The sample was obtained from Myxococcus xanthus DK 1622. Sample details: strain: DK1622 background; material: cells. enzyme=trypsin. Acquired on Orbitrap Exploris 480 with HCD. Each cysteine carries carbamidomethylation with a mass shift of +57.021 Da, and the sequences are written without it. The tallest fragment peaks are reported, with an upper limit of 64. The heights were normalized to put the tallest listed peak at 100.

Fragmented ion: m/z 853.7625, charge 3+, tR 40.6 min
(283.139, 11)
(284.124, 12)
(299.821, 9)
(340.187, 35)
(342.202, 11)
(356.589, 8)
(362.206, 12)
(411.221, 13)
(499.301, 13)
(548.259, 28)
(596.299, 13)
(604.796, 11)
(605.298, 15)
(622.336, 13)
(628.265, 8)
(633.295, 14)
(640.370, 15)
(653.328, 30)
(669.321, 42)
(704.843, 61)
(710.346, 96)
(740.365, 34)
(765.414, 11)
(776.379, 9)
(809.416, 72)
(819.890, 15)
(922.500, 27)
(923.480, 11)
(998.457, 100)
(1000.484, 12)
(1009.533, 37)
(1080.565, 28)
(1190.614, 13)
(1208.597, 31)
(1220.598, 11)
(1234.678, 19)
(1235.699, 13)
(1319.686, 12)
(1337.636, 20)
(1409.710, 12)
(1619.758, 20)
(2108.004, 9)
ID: (pyro)-QLPFREDEPLEAAASLVGGYAQSK
Probability correct: 99%
Formula: C114H175N29O38; Theoretical neutral mass: 2558.2653 Da; Precursor mass error: +0.2 ppm; From protein: Non-ribosomal peptide synthase MxaA (MXAN_4525, Q1D3T0); Protein positions: 1292-1315; Taxon: Myxococcus xanthus; Measured neutral mass: 2558.266 Da; Order not fixed by the main ion series: Q1-E8, Y20-A21, Q22-K24
Peak identities:
m/z 998.457: b8
m/z 710.346: y7
m/z 809.416: y8
m/z 704.843: b12²⁺
m/z 669.321: b11²⁺
m/z 1009.533: y10
m/z 340.187: internal EPL
m/z 740.365: b13²⁺
m/z 1208.597: b10
m/z 653.328: y6
m/z 1080.565: y11
m/z 548.259: b9²⁺
m/z 922.500: y9
m/z 1619.758: b15-H2O
m/z 1337.636: b11
m/z 605.298: b10²⁺+i
m/z 596.299: y5
m/z 411.221: internal PLEA
m/z 362.206: y3
m/z 604.796: b10²⁺